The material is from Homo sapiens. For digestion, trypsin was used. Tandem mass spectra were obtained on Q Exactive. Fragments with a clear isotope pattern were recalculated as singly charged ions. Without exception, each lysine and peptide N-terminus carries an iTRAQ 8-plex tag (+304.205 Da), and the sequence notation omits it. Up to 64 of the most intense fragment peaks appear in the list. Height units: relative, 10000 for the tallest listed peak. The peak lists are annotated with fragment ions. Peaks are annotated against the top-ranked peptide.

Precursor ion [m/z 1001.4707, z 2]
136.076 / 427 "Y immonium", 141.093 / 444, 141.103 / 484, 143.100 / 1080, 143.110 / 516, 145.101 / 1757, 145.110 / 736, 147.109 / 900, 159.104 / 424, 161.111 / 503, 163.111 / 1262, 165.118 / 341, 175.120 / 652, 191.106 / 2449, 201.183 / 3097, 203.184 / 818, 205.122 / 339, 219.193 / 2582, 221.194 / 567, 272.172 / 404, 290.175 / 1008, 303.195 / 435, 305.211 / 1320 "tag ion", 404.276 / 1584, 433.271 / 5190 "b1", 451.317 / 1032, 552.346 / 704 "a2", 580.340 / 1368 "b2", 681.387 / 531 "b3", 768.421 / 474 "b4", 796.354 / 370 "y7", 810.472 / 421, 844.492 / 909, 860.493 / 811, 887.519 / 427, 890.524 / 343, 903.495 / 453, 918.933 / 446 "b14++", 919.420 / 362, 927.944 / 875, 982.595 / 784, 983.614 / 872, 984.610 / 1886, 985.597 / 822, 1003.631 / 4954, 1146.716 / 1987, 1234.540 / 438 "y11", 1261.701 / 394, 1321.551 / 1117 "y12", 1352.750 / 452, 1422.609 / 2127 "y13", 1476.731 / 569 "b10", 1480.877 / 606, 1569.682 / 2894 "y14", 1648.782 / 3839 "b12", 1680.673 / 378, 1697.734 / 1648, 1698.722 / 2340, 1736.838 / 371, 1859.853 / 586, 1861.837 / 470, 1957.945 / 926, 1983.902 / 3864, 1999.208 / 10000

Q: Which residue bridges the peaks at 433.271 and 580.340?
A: They sit 147.069 apart, and that matches phenylalanine (F) (residue mass 147.068).

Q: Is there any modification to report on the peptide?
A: Negative.

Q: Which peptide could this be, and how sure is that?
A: QFTSSTSYNRGDSTF
Confidence: almost certain

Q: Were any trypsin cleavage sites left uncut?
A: Cleavage did not occur after R10; the total is 1.

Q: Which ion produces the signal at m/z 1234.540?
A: Identity of m/z 1234.540: y11 - the last 11 residues (STSYNRGDSTF), charge 1+.

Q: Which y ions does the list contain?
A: y7, y11, y12, y13 and y14.